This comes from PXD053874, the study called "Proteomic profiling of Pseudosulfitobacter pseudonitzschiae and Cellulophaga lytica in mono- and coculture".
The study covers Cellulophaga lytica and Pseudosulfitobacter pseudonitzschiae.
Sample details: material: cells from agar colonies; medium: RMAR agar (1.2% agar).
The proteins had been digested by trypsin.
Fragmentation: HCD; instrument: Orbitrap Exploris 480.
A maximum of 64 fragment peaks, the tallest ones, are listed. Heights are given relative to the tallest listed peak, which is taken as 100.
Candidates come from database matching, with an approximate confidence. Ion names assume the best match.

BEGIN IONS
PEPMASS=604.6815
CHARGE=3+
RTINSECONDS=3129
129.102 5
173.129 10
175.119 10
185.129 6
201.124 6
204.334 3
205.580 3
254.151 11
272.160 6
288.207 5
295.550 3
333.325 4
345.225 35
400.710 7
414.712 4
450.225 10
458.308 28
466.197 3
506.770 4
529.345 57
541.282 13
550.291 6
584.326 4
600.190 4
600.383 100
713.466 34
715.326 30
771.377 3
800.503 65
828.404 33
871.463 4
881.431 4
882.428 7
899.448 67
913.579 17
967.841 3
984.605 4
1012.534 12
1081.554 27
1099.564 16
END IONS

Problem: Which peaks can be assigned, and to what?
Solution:
y6	600.383
b8	899.448
y8	800.503
y5	529.345
y3	345.225
y7	713.466
b7	828.404
b6	715.326
y4	458.308
b10-H2O	1081.554
y9	913.579
b10	1099.564
b10-H2O^2+	541.282
b9	1012.534
int(ALS-H2O)	254.151
b8^2+	450.225
y1	175.119
int(LS-CO)	173.129
b8-NH3	882.428
int(LS)	201.124
int(ALS)	272.160
b10^2+	550.291
int(IA)	185.129
y2	288.207
b8-H2O	881.431
y10	984.605
b9^2+	506.770
b7^2+	414.712

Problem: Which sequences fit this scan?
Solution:
- KNLEDDIALSLAALGIR, probability 99%

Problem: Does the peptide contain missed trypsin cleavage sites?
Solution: Missed after K1; count 1.

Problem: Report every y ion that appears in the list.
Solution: y1, y2, y3, y4, y5, y6, y7, y8, y9 and y10.

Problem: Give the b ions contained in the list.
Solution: b6, b7, b8, b9 and b10.